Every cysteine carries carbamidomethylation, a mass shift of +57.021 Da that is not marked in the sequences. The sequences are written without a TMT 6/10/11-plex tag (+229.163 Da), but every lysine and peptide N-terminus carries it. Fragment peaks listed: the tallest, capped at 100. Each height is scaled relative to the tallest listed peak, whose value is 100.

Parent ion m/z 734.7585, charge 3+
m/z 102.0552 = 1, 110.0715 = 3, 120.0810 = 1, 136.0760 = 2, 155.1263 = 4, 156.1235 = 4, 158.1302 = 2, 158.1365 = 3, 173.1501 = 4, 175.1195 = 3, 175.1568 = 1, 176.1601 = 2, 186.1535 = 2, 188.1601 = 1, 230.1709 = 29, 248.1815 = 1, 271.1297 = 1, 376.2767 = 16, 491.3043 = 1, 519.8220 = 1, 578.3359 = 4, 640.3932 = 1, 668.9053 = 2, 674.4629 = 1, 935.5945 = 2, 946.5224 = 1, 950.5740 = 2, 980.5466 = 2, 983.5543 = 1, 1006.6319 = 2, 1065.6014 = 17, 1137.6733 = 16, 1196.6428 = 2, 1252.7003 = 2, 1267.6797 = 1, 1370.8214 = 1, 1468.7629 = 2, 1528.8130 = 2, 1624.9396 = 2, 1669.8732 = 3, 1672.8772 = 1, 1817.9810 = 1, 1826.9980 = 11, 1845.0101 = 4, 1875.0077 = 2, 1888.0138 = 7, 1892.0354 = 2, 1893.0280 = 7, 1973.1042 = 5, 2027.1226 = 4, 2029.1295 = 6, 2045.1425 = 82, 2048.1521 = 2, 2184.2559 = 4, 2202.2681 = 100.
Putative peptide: SKFEDMAKSDK [secure, 99%]
Modified residues: only the fixed ones
Chemical formula: C86[13C]16H168N18[15N]4O28S
Theoretical neutral mass: 2201.2537 Da
Error: -0.0 ppm
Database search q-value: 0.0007
Protein match: High mobility group protein B2 (HMGB2, P26583)
Residues: 58-68
Taxon: Homo sapiens
Measured neutral mass: 2201.254 Da
Labelled peaks:
* 102.0552 = immonium E
* 120.0810 = immonium F
* 230.1709 = intact tag
* 376.2767 = y1
* 491.3043 = y2
* 578.3359 = y3
* 674.4629 = b2
* 935.5945 = y4
* 950.5740 = b4
* 1006.6319 = y5
* 1065.6014 = b5
* 1137.6733 = y6
* 1196.6428 = b6
* 1252.7003 = y7
* 1267.6797 = b7
* 1528.8130 = y9
* 1624.9396 = b8
* 1826.9980 = b10
* 2202.2681 = p

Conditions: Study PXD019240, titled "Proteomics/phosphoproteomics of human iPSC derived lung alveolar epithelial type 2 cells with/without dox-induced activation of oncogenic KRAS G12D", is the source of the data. The sample was sourced from Homo sapiens. The protein sample was treated with trypsin for digestion. Run on Q Exactive HF-X. Where isotope peaks gave a fragment's charge, it was converted to its singly charged m/z.